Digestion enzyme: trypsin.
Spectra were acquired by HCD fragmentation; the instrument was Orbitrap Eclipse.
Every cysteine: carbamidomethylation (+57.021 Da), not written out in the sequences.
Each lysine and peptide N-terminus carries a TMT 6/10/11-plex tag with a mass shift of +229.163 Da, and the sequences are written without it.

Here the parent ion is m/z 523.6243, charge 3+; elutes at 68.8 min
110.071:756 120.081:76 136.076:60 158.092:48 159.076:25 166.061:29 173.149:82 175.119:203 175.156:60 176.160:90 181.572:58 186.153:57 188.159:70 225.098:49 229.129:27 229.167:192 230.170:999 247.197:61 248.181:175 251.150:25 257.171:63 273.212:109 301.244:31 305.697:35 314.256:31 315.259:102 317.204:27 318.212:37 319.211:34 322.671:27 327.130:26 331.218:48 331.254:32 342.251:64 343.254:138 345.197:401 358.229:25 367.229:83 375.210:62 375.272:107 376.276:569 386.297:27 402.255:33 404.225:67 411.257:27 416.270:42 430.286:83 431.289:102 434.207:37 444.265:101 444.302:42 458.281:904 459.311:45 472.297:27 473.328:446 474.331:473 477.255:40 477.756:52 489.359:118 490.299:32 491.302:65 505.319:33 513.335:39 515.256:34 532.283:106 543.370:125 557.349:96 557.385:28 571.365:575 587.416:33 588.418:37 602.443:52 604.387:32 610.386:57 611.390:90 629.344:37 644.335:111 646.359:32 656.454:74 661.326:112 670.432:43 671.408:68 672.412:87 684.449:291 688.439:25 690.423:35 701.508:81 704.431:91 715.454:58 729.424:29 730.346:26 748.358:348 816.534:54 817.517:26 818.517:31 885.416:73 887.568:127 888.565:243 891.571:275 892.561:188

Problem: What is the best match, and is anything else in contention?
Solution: LDLLHSEQSAAR (0.99)

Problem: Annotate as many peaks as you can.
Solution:
175.12  y1
404.23  y4
532.28  y5
661.33  y6
748.36  y7
885.42  y8
343.25  b1
458.28  b2
571.37  b3
684.45  b4
411.26  b5++
158.09  y1-NH3
229.13  y2-NH3
515.26  y5-NH3
730.35  y7-H2O
434.21  y8-H2O++
402.26  b5-H2O++
315.26  a1
430.29  a2
543.37  a3
656.45  a4
110.07  Imm-H
230.17  tag ion